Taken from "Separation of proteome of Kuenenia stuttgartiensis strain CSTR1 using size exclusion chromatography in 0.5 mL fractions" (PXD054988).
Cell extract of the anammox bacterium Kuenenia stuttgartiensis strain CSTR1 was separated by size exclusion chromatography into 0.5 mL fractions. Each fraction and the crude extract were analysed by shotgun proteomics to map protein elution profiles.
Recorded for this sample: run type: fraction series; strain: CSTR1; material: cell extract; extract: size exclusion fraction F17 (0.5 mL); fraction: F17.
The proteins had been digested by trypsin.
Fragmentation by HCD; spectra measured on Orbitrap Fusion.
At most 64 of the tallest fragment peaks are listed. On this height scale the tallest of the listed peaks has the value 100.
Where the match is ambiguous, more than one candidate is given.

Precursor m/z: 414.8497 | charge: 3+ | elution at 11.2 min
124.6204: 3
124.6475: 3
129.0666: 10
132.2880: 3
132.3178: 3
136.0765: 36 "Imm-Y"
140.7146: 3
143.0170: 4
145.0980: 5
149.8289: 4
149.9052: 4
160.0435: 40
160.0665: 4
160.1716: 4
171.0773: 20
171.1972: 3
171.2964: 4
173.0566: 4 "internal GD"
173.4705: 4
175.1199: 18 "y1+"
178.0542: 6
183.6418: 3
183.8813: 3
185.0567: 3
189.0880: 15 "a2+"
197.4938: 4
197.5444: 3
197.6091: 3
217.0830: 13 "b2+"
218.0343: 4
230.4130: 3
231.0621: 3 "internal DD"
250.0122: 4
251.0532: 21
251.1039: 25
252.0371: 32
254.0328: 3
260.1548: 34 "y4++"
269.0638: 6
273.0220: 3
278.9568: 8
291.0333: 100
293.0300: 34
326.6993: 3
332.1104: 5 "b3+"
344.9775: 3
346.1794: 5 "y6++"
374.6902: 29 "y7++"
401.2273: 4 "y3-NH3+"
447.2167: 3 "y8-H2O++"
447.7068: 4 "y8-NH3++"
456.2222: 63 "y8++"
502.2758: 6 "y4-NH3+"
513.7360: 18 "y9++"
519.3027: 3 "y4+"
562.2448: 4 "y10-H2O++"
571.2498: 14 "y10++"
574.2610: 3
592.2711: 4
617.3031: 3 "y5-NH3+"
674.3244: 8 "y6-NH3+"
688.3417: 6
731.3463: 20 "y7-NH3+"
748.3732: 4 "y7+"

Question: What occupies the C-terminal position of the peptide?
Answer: That is arginine (R).

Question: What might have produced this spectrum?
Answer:
1. TDDYGGDTSRR | very strong

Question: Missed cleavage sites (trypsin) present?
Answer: Yes: after R10 (1 in all).